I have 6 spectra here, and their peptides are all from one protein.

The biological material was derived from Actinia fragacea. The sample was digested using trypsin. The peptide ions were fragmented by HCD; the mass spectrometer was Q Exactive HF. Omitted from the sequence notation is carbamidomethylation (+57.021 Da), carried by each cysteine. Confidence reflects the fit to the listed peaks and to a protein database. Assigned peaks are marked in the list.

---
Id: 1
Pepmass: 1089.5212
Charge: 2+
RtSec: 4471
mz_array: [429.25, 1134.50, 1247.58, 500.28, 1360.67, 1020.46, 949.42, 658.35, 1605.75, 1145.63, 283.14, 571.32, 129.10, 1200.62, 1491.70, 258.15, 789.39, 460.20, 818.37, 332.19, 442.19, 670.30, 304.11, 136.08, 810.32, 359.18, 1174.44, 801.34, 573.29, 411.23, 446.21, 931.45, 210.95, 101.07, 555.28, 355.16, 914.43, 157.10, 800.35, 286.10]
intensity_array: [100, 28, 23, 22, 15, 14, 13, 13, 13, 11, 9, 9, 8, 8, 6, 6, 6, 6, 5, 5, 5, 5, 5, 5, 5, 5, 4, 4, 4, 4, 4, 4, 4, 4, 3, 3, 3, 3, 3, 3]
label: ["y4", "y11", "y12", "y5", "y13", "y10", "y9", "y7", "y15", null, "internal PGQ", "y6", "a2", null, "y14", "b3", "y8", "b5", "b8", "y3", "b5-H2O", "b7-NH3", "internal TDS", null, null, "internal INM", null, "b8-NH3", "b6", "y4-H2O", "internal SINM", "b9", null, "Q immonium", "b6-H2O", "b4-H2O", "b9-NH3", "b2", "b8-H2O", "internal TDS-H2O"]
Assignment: GVTDSINMLLNACMSAAPGQK
Confidence in the match: secure
Competing matches: none

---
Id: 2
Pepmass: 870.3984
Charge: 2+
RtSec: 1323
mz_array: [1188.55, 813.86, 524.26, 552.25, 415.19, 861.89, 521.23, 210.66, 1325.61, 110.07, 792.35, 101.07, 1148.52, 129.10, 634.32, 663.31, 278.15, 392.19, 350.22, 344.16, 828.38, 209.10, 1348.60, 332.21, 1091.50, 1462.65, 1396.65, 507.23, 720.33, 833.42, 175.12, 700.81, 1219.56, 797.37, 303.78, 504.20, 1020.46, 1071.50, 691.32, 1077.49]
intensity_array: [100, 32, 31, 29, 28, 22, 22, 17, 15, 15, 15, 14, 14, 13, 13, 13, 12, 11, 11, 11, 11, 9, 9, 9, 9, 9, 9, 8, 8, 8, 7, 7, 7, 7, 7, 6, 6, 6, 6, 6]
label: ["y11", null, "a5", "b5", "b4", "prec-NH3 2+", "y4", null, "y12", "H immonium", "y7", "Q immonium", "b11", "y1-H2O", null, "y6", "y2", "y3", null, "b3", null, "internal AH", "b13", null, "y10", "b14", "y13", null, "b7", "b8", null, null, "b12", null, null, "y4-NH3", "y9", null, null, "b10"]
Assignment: NTQAHPAIDEAAENMK
Confidence in the match: secure
Competing matches: none

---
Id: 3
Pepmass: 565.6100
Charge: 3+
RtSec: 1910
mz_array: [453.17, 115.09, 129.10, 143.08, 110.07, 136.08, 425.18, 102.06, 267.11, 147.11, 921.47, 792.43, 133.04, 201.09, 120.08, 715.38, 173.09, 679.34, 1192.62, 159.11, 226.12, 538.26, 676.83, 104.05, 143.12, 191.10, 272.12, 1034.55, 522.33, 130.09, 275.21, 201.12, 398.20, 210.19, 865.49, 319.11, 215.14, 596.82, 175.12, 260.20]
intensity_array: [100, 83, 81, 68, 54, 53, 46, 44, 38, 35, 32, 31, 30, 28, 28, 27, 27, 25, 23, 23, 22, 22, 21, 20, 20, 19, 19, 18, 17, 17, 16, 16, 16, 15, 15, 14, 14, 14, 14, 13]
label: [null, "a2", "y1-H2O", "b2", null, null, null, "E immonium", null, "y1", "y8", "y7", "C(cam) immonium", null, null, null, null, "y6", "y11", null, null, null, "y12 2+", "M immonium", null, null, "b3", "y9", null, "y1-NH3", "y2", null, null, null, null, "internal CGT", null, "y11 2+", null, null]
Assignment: AAEACGTLELDSAMKK
Confidence in the match: secure
Competing matches: none

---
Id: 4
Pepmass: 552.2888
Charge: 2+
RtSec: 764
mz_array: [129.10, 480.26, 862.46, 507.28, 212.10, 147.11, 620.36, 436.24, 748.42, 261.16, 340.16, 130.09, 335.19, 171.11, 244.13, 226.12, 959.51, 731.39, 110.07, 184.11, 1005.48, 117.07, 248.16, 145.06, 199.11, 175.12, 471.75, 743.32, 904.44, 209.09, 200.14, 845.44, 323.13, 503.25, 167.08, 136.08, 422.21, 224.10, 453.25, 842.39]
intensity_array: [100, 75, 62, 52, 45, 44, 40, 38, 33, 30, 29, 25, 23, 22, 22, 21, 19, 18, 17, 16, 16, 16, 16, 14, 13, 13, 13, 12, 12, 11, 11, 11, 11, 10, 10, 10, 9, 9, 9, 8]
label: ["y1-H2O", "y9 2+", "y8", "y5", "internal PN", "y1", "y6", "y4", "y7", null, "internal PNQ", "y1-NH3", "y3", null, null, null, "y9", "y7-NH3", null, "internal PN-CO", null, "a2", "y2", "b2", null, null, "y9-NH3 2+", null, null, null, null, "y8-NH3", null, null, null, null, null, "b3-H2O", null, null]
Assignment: GSPNQLATSTK
Confidence in the match: secure
Competing matches: none

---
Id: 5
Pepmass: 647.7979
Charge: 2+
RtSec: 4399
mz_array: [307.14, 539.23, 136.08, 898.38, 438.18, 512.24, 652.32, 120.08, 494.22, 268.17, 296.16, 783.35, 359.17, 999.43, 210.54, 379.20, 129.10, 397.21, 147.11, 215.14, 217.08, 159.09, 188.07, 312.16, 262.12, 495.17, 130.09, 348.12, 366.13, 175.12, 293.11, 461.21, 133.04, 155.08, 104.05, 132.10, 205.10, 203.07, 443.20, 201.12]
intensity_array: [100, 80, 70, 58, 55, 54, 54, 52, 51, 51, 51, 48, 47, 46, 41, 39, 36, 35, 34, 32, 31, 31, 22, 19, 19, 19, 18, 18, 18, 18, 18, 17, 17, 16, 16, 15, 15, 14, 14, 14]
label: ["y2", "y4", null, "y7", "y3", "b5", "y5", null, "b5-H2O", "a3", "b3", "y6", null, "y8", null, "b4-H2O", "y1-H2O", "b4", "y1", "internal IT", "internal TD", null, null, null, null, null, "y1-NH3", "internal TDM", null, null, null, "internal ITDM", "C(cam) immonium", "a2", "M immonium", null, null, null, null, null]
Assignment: (pyro)-QAITDMLTMCK
Confidence in the match: secure
Competing matches: none

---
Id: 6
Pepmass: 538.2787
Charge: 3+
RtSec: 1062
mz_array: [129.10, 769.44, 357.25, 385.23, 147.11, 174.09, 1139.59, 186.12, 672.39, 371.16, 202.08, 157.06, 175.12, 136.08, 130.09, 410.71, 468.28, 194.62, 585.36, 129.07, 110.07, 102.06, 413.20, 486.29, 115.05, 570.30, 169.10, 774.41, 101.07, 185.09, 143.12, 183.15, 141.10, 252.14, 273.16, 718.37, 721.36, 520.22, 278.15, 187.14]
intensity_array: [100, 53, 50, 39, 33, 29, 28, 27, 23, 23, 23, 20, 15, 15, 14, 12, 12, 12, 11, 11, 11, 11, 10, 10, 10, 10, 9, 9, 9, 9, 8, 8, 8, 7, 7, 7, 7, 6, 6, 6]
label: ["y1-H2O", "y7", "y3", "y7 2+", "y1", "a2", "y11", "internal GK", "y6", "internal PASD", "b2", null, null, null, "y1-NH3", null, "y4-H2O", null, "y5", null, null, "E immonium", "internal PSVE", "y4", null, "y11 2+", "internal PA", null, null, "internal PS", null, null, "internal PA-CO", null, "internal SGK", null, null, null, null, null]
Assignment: NSSGKPASDPSVEPLK
Confidence in the match: secure
Competing matches: none

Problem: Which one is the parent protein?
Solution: Talin-2-like (LOC116304195, A0A6P8IU60, Actinia tenebrosa).